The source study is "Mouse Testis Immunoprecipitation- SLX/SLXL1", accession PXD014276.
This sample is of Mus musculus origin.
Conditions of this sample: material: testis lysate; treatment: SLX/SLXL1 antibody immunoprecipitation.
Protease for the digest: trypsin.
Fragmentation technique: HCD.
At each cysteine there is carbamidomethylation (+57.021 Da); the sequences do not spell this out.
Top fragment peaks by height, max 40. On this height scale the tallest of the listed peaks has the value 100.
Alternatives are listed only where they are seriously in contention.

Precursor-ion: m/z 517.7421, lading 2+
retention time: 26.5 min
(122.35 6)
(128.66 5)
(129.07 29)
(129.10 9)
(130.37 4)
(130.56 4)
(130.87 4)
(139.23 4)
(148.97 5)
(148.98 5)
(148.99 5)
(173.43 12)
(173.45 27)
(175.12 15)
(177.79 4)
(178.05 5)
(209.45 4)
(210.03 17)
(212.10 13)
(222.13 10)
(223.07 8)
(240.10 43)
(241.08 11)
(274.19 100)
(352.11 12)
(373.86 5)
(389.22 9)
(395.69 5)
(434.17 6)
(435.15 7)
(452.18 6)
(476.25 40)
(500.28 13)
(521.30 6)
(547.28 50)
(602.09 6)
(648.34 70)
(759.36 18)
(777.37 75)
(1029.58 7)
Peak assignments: 274.19 (y2), 777.37 (y7), 648.34 (y6), 547.28 (y5), 240.10 (b2-H2O), 476.25 (y4), 759.36 (y7-H2O), 175.12 (y1), 241.08 (b2-NH3), 389.22 (y3)
Peptide matches:
1. EQETASDVR: 99%
Modified residues: none
Calculated monoisotopic mass: 1033.4676 Da
Error: +2.0 ppm
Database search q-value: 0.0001
Source protein: Pericentrin (Pcnt, P48725)
Neutral mass: 1033.470 Da
Order not fixed by the main ion series: E1-Q2